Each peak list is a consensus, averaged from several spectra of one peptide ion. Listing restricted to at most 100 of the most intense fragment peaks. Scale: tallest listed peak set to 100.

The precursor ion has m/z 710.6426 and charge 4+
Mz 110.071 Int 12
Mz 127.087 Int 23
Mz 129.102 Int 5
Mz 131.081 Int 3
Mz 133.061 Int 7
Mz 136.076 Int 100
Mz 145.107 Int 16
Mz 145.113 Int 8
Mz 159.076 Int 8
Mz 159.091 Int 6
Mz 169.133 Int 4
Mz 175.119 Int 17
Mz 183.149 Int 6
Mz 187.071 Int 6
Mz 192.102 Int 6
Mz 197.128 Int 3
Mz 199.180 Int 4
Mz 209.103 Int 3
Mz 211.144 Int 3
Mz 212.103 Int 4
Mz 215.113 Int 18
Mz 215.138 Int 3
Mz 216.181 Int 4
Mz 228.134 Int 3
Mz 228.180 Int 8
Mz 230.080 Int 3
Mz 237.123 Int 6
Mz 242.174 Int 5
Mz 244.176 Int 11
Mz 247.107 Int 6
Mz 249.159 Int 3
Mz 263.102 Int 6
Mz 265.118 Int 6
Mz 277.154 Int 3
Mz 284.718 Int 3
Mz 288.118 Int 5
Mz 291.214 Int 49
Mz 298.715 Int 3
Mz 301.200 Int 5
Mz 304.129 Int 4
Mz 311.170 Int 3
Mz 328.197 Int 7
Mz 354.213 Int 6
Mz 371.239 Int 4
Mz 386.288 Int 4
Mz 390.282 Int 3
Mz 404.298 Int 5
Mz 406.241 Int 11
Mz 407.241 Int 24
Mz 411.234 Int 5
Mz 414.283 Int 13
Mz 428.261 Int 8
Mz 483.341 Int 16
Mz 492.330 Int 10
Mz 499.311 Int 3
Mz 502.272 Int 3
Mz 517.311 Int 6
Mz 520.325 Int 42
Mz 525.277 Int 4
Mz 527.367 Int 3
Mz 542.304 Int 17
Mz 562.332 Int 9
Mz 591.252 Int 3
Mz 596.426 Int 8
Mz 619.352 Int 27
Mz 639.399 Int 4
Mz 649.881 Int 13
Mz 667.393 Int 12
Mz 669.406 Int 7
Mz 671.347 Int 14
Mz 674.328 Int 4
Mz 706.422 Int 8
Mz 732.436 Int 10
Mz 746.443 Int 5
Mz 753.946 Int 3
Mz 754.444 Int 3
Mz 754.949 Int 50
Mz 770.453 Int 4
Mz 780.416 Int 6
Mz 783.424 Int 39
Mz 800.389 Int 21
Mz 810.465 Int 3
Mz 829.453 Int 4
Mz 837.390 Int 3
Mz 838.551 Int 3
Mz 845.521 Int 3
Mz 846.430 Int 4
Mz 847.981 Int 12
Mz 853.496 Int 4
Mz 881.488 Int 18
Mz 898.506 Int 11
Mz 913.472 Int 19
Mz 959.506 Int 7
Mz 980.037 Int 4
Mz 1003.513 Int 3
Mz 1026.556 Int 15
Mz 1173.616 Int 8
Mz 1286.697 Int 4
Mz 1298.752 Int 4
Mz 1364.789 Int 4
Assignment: (itraq4)-VYLFDVYTGEPLK(itraq4)IIEENGPVR
Match confidence: near certain, 99%
Not ruled out: n/a
Modified residues: an iTRAQ 4-plex tag on the N-terminus and an iTRAQ 4-plex tag on K13
Molecular formula: C127[13C]6H207N29[15N]2O37
Stretches of unproven order: D5-V6, G9-E10, P20-V21
Fragment annotation: 131.081 [int(TG-CO)]; 136.076 [imm Y]; 145.107 [tag ion]; 159.076 [int(TG)]; 169.133 [int(PV-CO)]; 175.119 [y1]; 183.149 [int(PL-CO)]; 187.071 [int(GE)]; 197.128 [int(PV)]; 211.144 [int(PL)]; 216.181 [a1]; 237.123 [int(YT-CO)]; 244.176 [b1]; 247.107 [int(YT-H2O)]; 249.159 [int(YL-CO)]; 263.102 [int(FD)]; 265.118 [int(YT)]; 277.154 [int(YL)]; 288.118 [int(TGE)]; 354.213 [y3-NH3]; 371.239 [y3]; 386.288 [int(LK(itraq4))]; 407.241 [b2]; 411.234 [y4-NH3]; 428.261 [y4]; 483.341 [int(PLK(itraq4))]; 492.330 [a3]; 520.325 [b3]; 525.277 [y5-NH3]; 542.304 [y5]; 596.426 [int(PLK(itraq4)I)]; 639.399 [a4]; 649.881 [y10²⁺]; 667.393 [b4]; 671.347 [y6]; 706.422 [y11²⁺]; 754.949 [y12²⁺]; 800.389 [y7]; 810.465 [y13-H2O²⁺]; 838.551 [int(PLK(itraq4)IIE)]; 847.981 [y14²⁺]; 853.496 [a6]; 881.488 [b6]; 898.506 [y15²⁺]; 913.472 [y8]; 980.037 [y16²⁺]; 1026.556 [y9]; 1298.752 [y10]

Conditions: The biological material was derived from Plasmodium falciparum. Spectra were acquired by HCD fragmentation.